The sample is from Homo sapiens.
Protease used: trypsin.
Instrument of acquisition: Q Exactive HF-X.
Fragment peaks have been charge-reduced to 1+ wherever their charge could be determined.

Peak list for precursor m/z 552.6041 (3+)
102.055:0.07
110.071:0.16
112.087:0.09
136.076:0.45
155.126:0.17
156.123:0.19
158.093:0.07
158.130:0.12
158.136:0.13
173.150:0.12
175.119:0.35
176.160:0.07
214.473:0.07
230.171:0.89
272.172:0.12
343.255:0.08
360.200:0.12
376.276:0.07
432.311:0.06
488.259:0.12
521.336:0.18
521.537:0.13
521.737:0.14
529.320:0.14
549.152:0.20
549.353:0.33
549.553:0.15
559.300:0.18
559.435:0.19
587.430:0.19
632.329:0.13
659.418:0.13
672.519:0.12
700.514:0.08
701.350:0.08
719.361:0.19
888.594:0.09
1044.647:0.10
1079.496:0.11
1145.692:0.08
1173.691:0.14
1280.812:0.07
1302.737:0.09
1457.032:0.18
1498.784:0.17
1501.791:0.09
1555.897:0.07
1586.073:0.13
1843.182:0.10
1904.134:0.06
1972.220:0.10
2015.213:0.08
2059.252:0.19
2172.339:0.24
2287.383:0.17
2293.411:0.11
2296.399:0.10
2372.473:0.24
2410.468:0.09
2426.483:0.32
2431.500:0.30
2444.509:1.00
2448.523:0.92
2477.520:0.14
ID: (+229.16)-IC(+57.02)ESYNTAQAGGR
Est. probability: 99%
Modified residues: a TMT 6/10/11-plex tag on the N-terminus and carbamidomethylation on C2
Monoisotopic mass: 1654.7936 Da
Precursor mass error: -1.9 ppm
Backbone bonds with an ion: 7 of 12
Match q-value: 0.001
Source protein: RING finger and CHY zinc finger domain-containing protein 1 (RCHY1, Q96PM5)
Residues: 242-254
Neutral mass: 1654.790 Da
Order not fixed by the main ion series: C2-E3, Y5-T7, A10-G12
Explained peaks: 102.055 = imm E, 112.087 = imm R-NH3, 136.076 = imm Y, 158.093 = y1-NH3, 175.119 = y1, 230.171 = intact tag, 343.255 = b1, 360.200 = y4, 488.259 = y5, 559.300 = y6, 632.329 = b3, 701.350 = b4-H2O, 719.361 = b4, 1079.496 = b7-H2O